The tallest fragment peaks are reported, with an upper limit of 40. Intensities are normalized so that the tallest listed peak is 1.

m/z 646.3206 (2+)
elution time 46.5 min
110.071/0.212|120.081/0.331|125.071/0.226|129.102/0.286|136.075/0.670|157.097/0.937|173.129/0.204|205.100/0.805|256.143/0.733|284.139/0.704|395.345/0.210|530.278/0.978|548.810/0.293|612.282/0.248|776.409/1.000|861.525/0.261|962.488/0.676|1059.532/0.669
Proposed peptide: TMPWNVDTLSK
Certainty: highly likely, 90%
Mods: none
Elemental formula: C57H90N14O18S
Calculated mass: 1290.6278 Da
Precursor error: -0.9 ppm
Share of listed intensity explained: 65%
Bonds covered: 3 of 10
Observed mass: 1290.627 Da
Fragment matches:
129.10  y1-18
205.10  a2
256.14  internal-PW-28
284.14  internal-PW
530.28  y9^2
612.28  internal-PWNVD
776.41  y7
962.49  y8
1059.53  y9

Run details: The sample analysed here came from Xenopus laevis. The peptides come from proteins digested with trypsin. The instrument used was Q Exactive Plus.